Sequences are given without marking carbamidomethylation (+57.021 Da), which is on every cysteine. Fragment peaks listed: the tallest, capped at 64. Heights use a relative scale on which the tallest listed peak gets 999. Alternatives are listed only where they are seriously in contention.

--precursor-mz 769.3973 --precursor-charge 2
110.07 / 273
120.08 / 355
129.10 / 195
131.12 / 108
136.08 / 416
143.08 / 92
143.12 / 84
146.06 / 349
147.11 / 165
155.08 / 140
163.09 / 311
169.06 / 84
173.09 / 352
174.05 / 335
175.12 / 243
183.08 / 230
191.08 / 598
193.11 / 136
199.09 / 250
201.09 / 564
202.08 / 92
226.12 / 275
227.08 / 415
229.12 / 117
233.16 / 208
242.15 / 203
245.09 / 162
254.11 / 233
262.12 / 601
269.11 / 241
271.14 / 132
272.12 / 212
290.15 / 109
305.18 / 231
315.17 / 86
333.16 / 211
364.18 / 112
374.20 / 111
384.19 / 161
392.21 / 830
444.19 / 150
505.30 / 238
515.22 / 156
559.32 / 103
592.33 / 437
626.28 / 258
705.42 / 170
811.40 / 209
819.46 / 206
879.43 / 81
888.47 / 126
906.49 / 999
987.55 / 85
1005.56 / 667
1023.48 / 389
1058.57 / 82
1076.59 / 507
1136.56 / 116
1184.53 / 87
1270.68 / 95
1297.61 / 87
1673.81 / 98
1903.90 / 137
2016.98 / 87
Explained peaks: y1-H2O at 129.10, int. AA at 143.08, y1 at 147.11, a2 at 173.09, b2-H2O at 183.08, b2 at 201.09, int. SN at 202.08, b3-H2O at 254.11, int. AW[Trp->Kynurenin] at 262.12, b3 at 272.12, y3 at 305.18, int. SNL at 315.17, int. AAW[Trp->Kynurenin] at 333.16, y4-H2O at 374.20, y4 at 392.21, b4-H2O at 444.19, y5 at 505.30, b5-H2O at 515.22, y6 at 592.33, y7 at 705.42, y8 at 819.46, y9-H2O at 888.47, y9 at 906.49, y10-H2O at 987.55, y10 at 1005.56, y11 at 1076.59
Likeliest peptide: EAAW[Trp->Kynurenin]AVSNLSISGTK
Assignment confidence: 90%
Matched intensity: 51%
Bond coverage: 12 of 14
Measured neutral mass: 1536.780 Da
Order not shown by the fragments: E1-A2, G13-T14

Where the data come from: The study covers Spodoptera frugiperda and Trichoplusia ni. Sample details: strain: Sf21; material: cells; extract: tryptic peptides, high pH reversed-phase prefractionated; method: MaxQuant Andromeda peak list, HCD FTMS. Digest: trypsin. Multiply charged fragments may be listed at their singly charged m/z, since the data were charge-deconvoluted.